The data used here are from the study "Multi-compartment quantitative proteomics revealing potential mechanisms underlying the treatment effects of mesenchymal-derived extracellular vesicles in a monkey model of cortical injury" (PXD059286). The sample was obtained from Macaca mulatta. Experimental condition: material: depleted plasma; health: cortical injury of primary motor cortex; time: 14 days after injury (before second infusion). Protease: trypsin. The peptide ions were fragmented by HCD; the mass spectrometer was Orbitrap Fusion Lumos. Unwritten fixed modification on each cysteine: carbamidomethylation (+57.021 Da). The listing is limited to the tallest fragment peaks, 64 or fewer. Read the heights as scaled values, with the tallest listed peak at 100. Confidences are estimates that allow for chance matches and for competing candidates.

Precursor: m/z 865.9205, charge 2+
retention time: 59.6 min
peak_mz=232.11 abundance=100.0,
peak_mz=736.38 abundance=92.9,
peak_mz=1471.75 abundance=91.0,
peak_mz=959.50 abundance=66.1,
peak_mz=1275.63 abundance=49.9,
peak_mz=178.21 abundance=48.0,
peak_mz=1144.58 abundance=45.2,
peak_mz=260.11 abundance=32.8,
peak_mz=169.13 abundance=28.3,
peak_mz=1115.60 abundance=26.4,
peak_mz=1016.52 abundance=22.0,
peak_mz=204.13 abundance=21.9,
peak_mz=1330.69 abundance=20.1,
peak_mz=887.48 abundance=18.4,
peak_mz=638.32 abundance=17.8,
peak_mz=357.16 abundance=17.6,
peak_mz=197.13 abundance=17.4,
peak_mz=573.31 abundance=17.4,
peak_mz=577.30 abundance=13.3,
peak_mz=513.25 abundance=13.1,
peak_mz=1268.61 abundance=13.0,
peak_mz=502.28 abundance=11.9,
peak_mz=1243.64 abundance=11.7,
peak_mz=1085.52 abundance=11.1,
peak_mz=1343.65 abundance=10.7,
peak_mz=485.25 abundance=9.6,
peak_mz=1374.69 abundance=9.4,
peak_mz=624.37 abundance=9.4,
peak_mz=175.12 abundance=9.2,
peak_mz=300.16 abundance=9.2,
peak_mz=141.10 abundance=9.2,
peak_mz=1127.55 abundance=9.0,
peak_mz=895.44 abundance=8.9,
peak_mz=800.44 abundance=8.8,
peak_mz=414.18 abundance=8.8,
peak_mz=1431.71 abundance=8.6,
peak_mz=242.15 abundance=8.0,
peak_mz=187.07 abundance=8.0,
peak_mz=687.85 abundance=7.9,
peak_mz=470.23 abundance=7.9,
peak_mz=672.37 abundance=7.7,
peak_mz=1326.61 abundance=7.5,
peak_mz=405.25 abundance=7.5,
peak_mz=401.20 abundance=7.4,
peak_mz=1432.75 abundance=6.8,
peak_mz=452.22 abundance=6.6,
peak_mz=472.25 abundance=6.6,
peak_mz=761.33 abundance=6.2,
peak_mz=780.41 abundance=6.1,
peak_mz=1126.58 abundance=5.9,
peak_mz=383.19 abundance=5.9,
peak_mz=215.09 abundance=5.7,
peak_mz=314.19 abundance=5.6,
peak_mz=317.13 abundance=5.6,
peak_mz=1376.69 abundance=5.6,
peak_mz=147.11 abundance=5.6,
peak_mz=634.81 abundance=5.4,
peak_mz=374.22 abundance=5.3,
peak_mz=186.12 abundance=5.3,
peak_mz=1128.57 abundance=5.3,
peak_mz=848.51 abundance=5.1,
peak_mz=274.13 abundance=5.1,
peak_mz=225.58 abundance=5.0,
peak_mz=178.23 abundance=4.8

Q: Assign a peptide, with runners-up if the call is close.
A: CVPVCGVPREPFEGK
Assignment confidence: very strong

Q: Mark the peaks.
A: 147.11 = y1, 169.13 = int(VP-CO), 186.12 = y2-H2O, 197.13 = int(VP), 204.13 = y2, 232.11 = a2, 260.11 = b2, 317.13 = int(VCG), 357.16 = b3, 513.25 = b9^2+, 577.30 = y5, 638.32 = y11^2+, 687.85 = y12^2+, 736.38 = y13^2+, 959.50 = y8, 1115.60 = y10, 1275.63 = y11, 1374.69 = y12, 1471.75 = y13
Likely also present: DALTSVQESQVAQQAR (2+, m/z 865.94): 175.12 = y1, 187.07 = b2, 300.16 = b3, 374.22 = y3, 401.20 = b4, 502.28 = y4, 573.31 = y5, 887.48 = y8, 1016.52 = y9, 1144.58 = y10, 1243.64 = y11, 1330.69 = y12